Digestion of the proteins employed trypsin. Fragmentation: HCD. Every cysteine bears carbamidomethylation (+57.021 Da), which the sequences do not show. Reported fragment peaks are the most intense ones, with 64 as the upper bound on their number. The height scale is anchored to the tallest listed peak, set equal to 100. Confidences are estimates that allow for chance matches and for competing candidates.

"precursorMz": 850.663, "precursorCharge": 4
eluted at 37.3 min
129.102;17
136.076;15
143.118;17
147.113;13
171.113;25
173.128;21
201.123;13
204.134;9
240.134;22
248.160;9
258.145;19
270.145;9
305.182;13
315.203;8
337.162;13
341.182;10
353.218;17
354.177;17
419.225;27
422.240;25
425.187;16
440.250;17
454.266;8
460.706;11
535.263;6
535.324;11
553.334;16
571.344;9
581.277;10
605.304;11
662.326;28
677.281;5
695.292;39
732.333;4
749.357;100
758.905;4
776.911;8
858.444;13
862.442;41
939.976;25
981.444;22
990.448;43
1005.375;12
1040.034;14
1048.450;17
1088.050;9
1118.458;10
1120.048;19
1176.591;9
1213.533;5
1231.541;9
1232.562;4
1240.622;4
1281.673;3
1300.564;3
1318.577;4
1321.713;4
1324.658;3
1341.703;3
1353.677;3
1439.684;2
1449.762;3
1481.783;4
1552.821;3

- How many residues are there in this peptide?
  Residue count: 30.

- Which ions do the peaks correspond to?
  {"y1+": 147.113, "y2+": 204.134, "y3+": 305.182, "y11+": 1281.673, "y13+": 1481.783, "y14+": 1552.821, "y14++": 776.911, "y15++": 858.444, "y16++": 939.976, "y18++": 1040.034, "y19++": 1120.048, "y20++": 1176.591, "y21++": 1240.622, "b3+": 337.162, "b5+": 535.263, "b6+": 695.292, "b8++": 425.187, "b9++": 460.706, "b11++": 581.277, "y1-H2O+": 129.102, "y19-CH4SO++": 1088.050, "b6-H2O+": 677.281, "int. PGAQ": 354.177, "immonium Y": 136.076}

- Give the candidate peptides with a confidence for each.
  1. HAQPTCPGAQLCTVYYASLNFRDIM(ox)LATGK (99%)